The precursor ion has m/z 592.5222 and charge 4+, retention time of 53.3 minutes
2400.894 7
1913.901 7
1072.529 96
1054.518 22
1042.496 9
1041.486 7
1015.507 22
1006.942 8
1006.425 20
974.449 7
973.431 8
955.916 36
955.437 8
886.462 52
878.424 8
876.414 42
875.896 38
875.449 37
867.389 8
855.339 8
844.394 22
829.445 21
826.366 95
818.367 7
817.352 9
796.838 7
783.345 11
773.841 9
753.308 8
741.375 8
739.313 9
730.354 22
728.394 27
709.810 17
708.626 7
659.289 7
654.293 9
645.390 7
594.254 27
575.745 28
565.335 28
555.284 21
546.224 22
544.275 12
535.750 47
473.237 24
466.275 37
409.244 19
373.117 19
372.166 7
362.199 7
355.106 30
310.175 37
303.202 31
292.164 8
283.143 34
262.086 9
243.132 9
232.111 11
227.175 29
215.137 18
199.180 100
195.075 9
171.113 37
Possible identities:
1. LLETC(cam)VSEQHEYHWHDGVK, probability 0.90
Formula: C104H151N29O33S | Monoisotopic mass: 2366.0750 Da | Error: -6.4 ppm | Bonds covered: 11 of 18 | Taxon: Homo sapiens | Measured neutral mass: 2366.060 Da | Order not shown by the fragments: S7-Q9, H10-E11, H15-D16, G17-K19
Annotation:
199.180,a2
826.366,y13^2
875.896,y14^2
955.916,y15^2
303.202,y3
227.175,b2
555.284,y5
1006.425,y16^2
709.810,y11-NH3^2
1042.496,b9-H2O
654.293,y10^2
817.352,y13-H2O^2
773.841,y12-H2O^2
867.389,y14-NH3^2
878.424,y7
741.375,y6
1041.486,y8

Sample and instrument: Sample from Homo sapiens. Recorded for this sample: strain: K562; treatment: none (nuclear proteome); extract: nuclear extract, FASP digest; method: label-free, SAX fractionation; fraction: SAX pH 5. The peptides come from proteins digested with trypsin. Peptides were fragmented with HCD.